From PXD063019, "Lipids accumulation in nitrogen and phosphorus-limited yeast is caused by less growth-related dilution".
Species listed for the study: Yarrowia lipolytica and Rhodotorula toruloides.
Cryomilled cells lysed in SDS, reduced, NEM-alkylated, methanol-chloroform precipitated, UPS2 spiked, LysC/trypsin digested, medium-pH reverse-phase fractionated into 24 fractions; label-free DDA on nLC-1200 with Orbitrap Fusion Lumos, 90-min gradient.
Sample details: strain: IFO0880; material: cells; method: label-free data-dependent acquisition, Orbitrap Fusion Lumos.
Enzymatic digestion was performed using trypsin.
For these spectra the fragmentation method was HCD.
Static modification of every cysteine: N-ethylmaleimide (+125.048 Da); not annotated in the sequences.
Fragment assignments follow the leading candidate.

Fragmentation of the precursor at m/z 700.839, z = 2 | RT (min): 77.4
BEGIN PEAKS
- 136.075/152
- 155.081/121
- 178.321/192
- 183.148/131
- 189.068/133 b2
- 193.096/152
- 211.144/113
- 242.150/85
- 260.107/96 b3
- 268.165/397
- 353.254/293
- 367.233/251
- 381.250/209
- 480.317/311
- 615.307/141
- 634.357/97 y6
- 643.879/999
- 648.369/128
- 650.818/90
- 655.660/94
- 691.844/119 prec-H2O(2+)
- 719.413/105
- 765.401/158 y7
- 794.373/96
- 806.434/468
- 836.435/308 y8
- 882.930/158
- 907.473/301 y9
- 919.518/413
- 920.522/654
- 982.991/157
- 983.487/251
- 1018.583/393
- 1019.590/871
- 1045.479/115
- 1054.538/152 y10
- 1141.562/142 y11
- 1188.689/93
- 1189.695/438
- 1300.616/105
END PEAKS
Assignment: MGASFAAMMVSGIK
Confidence: 99%
Modifications: none
Calculated monoisotopic mass: 1399.6662 Da
Intensity explained: 16%
Cleavages seen: 7 of 13
Protein match: Thiazole biosynthetic enzyme (FGENESH: predicted gene_9.38, A0A0K3CNT2)
Position in protein: 334-347
Precursor neutral mass: 1399.663 Da
Apparently also in the isolation window: LPGIVISASVLSSR, 2+, precursor 699.92. Ions: 211.144 (b2) | 268.165 (b3) | 381.250 (b4) | 480.317 (b5) | 648.369 (y6) | 806.434 (y8) | 919.518 (y9) | 1018.583 (y10) | 1188.689 (y12)